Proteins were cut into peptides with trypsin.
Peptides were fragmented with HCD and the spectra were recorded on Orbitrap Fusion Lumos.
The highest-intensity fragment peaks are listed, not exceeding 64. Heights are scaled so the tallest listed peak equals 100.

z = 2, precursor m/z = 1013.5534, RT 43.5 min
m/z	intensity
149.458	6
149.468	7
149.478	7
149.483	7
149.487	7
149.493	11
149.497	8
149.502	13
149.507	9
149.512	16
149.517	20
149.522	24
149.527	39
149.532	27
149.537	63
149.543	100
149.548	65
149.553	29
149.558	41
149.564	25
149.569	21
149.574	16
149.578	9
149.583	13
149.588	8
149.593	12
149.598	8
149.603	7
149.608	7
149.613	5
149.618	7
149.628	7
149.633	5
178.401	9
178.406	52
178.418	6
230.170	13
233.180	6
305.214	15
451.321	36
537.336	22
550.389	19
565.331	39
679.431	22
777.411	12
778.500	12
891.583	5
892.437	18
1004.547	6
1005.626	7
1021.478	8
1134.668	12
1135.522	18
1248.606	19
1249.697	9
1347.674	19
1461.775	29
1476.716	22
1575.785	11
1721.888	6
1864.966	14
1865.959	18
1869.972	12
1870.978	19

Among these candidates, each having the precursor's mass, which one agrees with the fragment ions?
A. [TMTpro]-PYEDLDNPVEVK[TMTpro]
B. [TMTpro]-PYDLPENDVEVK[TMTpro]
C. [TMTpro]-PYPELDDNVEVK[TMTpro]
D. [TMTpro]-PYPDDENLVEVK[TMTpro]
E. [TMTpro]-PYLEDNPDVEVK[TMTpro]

[TMTpro]-PYPDDENLVEVK[TMTpro], option D. In terms of matched b and y ions, the counts are 10 for A, 10 for B, 10 for C, 18 for D and 10 for E.

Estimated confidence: 99%
Ion assignments:
tag ion	305.214
y1	451.321
a2	537.336
y2	550.389
b2	565.331
y3	679.431
b4	777.411
y4	778.500
y5	891.583
b5	892.437
p-H2O 2+	1004.547
y6	1005.626
b6	1021.478
y7	1134.668
b7	1135.522
b8	1248.606
y8	1249.697
b9	1347.674
y10	1461.775
b10	1476.716
b11	1575.785